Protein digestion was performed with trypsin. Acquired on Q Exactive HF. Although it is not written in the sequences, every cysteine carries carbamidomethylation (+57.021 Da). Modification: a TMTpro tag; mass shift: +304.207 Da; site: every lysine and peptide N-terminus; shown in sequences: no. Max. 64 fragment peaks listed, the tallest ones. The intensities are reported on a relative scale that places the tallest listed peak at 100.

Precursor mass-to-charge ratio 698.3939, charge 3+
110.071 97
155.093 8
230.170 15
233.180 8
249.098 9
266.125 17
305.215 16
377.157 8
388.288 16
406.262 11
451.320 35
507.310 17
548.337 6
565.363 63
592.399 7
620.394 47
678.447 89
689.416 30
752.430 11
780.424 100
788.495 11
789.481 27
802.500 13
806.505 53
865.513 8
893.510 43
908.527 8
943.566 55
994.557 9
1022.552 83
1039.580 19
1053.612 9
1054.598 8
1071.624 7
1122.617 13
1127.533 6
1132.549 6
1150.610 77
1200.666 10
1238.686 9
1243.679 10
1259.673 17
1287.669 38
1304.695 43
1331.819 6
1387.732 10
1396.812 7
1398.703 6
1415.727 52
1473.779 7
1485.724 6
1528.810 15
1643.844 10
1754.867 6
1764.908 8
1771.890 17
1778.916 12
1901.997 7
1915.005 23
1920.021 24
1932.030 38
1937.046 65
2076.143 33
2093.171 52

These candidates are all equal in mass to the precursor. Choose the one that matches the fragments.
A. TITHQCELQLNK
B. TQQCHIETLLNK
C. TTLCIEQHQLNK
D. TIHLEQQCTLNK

Candidate C.

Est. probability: 99%
Matched peaks:
| m/z | ion |
|---|---|
| 780.424 | b4 |
| 110.071 | H immonium |
| 678.447 | y3 |
| 1022.552 | b6 |
| 1150.610 | b7 |
| 565.363 | y2 |
| 943.566 | y5 |
| 806.505 | y4 |
| 2093.171 | precursor |
| 1415.727 | b9 |
| 620.394 | b3 |
| 893.510 | b5 |
| 1287.669 | b8 |
| 451.320 | y1 |
| 789.481 | y4-NH3 |
| 1259.673 | a8 |
| 266.125 | int(QH) |
| 507.310 | b2 |
| 305.215 | cleaved tag |
| 1528.810 | b10 |
| 1122.617 | a7 |
| 406.262 | b1 |
| 788.495 | y4-H2O |
| 752.430 | a4 |
| 1200.666 | y7 |
| 1387.732 | a9 |
| 994.557 | a6 |
| 865.513 | a5 |
| 1054.598 | y6-NH3 |
| 592.399 | a3 |
| 1473.779 | y9 |
| 1071.624 | y6 |
| 1398.703 | b9-NH3 |
| 548.337 | y2-NH3 |